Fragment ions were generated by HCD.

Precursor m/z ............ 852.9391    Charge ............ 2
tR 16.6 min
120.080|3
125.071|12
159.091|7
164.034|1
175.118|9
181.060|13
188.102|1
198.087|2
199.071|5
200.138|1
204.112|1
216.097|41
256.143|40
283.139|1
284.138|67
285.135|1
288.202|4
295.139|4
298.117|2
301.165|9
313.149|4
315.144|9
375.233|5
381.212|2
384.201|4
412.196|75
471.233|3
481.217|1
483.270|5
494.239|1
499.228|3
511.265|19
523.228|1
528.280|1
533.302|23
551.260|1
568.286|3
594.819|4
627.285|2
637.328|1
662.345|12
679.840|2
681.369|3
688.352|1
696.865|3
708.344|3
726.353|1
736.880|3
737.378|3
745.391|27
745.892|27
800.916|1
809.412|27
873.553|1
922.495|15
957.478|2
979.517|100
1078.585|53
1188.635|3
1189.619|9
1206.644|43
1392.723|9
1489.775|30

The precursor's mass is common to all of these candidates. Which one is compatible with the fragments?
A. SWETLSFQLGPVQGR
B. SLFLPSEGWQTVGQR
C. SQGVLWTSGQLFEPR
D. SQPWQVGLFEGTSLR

The peptide is SQPWQVGLFEGTSLR (D). Matching the b and y ions to the spectrum gives 2 for A, 2 for B, 5 for C and 19 for D.

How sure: very strong
Fragment assignments: 120.080 imm F | 159.091 imm W | 175.118 y(1) | 188.102 a(2) | 198.087 b(2)-H2O | 199.071 b(2)-NH3 | 216.097 b(2) | 256.143 int. PW-CO | 284.138 int. PW | 288.202 y(2) | 295.139 b(3)-H2O | 313.149 b(3) | 315.144 int. WQ | 375.233 y(3) | 412.196 int. QPW | 471.233 a(4) | 481.217 b(4)-H2O | 499.228 b(4) | 511.265 int. PWQV | 533.302 y(5) | 568.286 int. PWQVG | 594.819 y(11)-H2O²⁺ | 627.285 b(5) | 662.345 y(6) | 681.369 int. PWQVGL | 688.352 y(12)-NH3²⁺ | 696.865 y(12)²⁺ | 708.344 b(6)-H2O | 726.353 b(6) | 736.880 y(13)-NH3²⁺ | 737.378 y(13)-NH3²⁺+i | 745.391 y(13)²⁺ | 745.892 y(13)²⁺+i | 809.412 y(7) | 922.495 y(8) | 979.517 y(9) | 1078.585 y(10) | 1188.635 y(11)-H2O | 1189.619 y(11)-NH3 | 1206.644 y(11) | 1392.723 y(12) | 1489.775 y(13)